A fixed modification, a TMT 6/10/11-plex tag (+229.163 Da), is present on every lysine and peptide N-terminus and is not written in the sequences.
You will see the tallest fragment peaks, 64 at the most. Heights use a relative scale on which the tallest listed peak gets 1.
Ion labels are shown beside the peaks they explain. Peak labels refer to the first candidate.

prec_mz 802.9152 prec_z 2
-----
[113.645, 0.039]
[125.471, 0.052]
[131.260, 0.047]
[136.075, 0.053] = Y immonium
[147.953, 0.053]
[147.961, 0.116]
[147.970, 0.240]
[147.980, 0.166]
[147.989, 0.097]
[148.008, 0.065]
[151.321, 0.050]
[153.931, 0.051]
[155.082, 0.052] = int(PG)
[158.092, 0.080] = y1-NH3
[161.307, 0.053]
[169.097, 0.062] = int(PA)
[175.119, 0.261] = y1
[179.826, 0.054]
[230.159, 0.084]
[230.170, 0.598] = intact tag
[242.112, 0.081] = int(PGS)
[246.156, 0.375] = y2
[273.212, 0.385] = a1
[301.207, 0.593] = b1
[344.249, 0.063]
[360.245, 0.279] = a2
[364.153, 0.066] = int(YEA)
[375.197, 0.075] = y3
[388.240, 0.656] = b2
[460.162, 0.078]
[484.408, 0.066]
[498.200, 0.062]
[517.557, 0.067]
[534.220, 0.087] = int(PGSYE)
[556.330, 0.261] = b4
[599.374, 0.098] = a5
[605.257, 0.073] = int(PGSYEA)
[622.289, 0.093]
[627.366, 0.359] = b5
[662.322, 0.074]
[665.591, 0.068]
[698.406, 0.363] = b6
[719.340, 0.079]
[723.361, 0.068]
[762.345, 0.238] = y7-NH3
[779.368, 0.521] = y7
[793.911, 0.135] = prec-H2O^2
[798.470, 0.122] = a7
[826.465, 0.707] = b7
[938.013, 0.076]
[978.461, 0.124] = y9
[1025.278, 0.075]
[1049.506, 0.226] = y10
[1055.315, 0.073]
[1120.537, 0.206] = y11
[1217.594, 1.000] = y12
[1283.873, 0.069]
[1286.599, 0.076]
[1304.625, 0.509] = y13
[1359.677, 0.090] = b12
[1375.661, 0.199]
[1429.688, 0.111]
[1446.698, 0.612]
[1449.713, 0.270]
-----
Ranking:
1. ASPAAAQPGSYEAR: very strong
Calculated monoisotopic mass: 1603.8157 Da
Error: +0.1 ppm
Cleavages seen: 10 of 13
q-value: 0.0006

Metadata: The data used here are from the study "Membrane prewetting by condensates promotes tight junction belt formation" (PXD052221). The sample analysed here came from Canis lupus familiaris. Conditions of this sample: strain: MDCK-II. Enzymatic digestion was performed using trypsin. The mass spectrometer was Orbitrap Fusion Lumos.